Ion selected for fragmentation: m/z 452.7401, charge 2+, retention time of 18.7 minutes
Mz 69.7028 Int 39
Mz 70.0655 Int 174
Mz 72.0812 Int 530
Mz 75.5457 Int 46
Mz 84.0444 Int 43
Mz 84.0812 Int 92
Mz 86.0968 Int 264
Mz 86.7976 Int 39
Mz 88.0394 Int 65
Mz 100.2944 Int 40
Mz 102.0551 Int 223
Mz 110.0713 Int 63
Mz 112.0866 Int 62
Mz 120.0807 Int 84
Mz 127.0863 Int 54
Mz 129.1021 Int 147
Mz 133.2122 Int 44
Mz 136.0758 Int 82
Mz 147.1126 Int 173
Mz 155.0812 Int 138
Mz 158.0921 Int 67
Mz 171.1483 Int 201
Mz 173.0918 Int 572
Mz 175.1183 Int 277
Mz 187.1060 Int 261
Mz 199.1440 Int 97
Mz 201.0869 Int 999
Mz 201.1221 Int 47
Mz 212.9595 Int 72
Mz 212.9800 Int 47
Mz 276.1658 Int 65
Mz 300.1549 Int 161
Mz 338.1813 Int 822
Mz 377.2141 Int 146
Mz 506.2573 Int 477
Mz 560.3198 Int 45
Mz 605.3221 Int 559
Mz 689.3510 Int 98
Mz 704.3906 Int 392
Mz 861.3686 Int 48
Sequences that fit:
* AEVVETTR (very high, 99%)
PTMs: none
Formula: C37H65N11O15
Calculated mass: 903.4662 Da
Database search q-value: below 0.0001
Organism: Bos taurus
Order not fixed by the main ion series: A1-E2
Labelled peaks:
y1	175.1183
y2	276.1658
y3	377.2141
y4	506.2573
y5	605.3221
y6	704.3906
b2	201.0869
b3	300.1549
y1-17	158.0921
a2	173.0918
internal VV-28	171.1483
internal VV	199.1440
immonium V	72.0812
immonium E-18	84.0444
immonium E	102.0551
immonium R-17	112.0866

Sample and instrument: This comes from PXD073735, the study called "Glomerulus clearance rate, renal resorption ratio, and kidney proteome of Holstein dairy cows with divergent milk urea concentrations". Sample organism: Bos taurus. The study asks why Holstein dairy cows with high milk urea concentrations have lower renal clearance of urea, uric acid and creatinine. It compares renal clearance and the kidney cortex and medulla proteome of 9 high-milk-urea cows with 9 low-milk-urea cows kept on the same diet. Conditions of this sample: strain: German Holstein; material: kidney cortex and medulla; medium: total mixed ration, 15% crude protein. Protease for the digest: trypsin. The mass spectrometer was Q Exactive HF.